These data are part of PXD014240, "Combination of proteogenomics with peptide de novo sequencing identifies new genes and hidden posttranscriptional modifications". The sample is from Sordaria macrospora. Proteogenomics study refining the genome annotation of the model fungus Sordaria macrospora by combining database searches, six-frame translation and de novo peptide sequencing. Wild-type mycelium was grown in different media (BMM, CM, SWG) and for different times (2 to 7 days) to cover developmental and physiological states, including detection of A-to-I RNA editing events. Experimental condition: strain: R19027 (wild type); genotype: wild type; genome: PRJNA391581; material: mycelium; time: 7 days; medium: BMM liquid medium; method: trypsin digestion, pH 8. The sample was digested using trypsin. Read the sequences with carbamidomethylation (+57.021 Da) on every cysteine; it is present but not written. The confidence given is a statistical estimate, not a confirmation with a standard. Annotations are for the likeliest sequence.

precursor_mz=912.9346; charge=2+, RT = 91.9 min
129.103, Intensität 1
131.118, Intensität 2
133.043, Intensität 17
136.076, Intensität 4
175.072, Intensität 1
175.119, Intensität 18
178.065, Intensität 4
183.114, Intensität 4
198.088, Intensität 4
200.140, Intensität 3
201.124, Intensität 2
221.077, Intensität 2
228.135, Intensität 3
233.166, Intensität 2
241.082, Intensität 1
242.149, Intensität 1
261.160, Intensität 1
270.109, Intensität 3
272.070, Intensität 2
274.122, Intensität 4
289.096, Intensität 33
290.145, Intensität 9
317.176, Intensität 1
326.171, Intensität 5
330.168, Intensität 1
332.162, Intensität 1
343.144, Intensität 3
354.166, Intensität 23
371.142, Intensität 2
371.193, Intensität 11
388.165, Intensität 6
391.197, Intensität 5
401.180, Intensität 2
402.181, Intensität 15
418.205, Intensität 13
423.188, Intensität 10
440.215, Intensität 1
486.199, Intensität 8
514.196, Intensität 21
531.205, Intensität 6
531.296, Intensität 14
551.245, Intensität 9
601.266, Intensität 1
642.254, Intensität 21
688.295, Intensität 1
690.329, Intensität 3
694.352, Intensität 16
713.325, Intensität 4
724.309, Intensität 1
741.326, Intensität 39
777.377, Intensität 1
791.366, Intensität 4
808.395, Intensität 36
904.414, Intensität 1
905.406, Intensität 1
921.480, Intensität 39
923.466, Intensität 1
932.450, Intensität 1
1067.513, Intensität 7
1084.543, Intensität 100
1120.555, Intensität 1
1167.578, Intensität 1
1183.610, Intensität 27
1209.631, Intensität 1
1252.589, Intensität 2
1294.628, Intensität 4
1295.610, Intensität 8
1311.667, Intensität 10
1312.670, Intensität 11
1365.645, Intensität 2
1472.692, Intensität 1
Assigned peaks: 175.12: y1 +R, 290.15: y2 +D, 418.21: y3 +Q, 694.35: y5 +YL, 808.40: y6 +N, 921.48: y7 +L, 1084.54: y8 +Y, 1183.61: y9 +V, 1311.67: y10 +Q, 241.08: b2 +(-17.03)-QE, 354.17: b3 +L, 514.20: b4 +C, 642.25: b5 +Q, 741.33: b6 +V, 401.18: y3-NH3, 791.37: y6-NH3, 1067.51: y8-NH3, 326.17: a3, 486.20: a4, 713.33: a6, 904.41: p-NH3^2, 200.14: QV-CO internal, 228.14: QV internal, 242.15: LQ internal, 274.12: LC internal, 289.10: CQ internal, 388.17: CQV internal, 391.20: QVY internal, 402.18: LCQ internal, 133.04: Imm-C(cam), 136.08: Imm-Y, 1312.67: y10 iso1
Candidate: (-17.03)-QELCQVYLNYLQDR
Certainty: 99%
Could also be: none
Elemental formula: C80H121N21O26S
Precursor mass error: +1.9 ppm
Share of listed intensity explained: 81%
Protein: Pre-mRNA-processing factor 39 (SMACR_04574, A0A8S9A5R6)
Protein positions: 501-514
Residues the ladder does not order: Q1-E2, Y10-L11